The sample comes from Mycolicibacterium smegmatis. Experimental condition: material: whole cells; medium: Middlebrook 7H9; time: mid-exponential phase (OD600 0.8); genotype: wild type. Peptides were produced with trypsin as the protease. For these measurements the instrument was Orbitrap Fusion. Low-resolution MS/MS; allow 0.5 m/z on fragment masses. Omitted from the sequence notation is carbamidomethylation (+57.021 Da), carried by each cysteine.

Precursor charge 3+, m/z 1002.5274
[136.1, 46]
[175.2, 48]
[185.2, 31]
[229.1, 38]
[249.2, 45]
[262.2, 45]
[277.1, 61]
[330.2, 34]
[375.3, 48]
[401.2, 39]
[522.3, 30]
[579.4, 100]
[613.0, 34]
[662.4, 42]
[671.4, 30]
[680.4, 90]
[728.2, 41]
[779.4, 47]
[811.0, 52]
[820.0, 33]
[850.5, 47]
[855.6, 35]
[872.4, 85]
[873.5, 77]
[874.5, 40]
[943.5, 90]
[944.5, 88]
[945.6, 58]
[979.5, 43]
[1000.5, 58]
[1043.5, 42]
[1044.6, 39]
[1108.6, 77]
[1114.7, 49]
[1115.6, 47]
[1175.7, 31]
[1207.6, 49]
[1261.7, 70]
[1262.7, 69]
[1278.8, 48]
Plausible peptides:
  LDTALSDARPTTVLTTAAVEEAVTGFLDK - 0.99
Modified residues: none
Molecular formula: C131H217N33O47
Theoretical neutral mass: 3004.5605 Da
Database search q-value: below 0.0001
Organism: Mycolicibacterium smegmatis
Stretches of unproven order: L1-D2, L5-R9, P10-V13, T15-A17, D28-K29
Annotated peaks: 229.1 b2+; 262.2 y2+; 330.2 b3+; 375.3 y3+; 401.2 b4+; 522.3 y4+; 579.4 y5+; 671.4 b13++; 680.4 y6+; 728.2 b14++; 779.4 y7+; 850.5 y8+; 943.5 b9+; 979.5 y9+; 1108.6 y10+; 1207.6 y11+; 1278.8 y12+